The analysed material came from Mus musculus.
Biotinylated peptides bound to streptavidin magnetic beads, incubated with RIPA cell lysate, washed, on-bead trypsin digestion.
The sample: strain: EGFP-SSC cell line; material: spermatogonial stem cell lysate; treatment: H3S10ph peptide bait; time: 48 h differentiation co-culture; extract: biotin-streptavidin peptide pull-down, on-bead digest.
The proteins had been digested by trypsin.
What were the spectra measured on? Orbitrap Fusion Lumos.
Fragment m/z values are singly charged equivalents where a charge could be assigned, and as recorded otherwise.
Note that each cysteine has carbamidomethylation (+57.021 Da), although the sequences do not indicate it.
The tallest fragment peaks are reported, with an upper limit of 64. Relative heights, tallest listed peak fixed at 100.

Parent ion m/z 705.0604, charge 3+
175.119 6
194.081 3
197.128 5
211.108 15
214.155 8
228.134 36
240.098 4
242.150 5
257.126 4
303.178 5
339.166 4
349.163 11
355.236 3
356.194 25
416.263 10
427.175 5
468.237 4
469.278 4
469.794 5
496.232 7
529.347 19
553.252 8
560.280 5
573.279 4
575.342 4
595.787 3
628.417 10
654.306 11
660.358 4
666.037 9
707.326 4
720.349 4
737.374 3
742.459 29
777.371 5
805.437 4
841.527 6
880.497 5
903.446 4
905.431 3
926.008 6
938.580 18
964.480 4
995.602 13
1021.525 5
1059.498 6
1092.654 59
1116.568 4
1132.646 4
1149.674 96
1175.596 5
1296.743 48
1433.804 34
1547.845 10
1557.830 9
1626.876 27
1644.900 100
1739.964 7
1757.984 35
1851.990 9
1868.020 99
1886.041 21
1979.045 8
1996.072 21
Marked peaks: 175.119 = y1, 197.128 = int. PV, 211.108 = b2-NH3, 214.155 = int. QL-CO, 228.134 = b2, 242.150 = int. QL, 257.126 = int. QQ, 303.178 = y2, 339.166 = b3-NH3, 349.163 = int. PNH, 355.236 = int. ILQ, 356.194 = b3, 416.263 = y3, 469.278 = b4, 469.794 = y8^2, 496.232 = int. PNHF, 529.347 = y4, 553.252 = int. PNHFG, 575.342 = y11^2, 628.417 = y5, 742.459 = y6, 841.527 = y7, 938.580 = y8, 995.602 = y9, 1021.525 = b9, 1092.654 = y10, 1132.646 = y11-NH3, 1149.674 = y11, 1175.596 = b11, 1296.743 = y12, 1433.804 = y13, 1547.845 = y14, 1644.900 = y15, 1757.984 = y16, 1886.041 = y17
Top candidate: VQQLPNHFGPGPVNVILQR
Match confidence: 0.99
Lower-ranked matches: none in contention
Elemental formula: C96H153N29O25 | Monoisotopic mass: 2112.1592 Da | Mass error: +0.1 ppm | Explained intensity: 71% | Bonds covered: 17 of 18 | Protein: Scm polycomb group protein like 2 (Scml2, B1AVB3) | Location: 756-774 | Observed mass: 2112.159 Da | Residues the ladder does not order: V1-Q2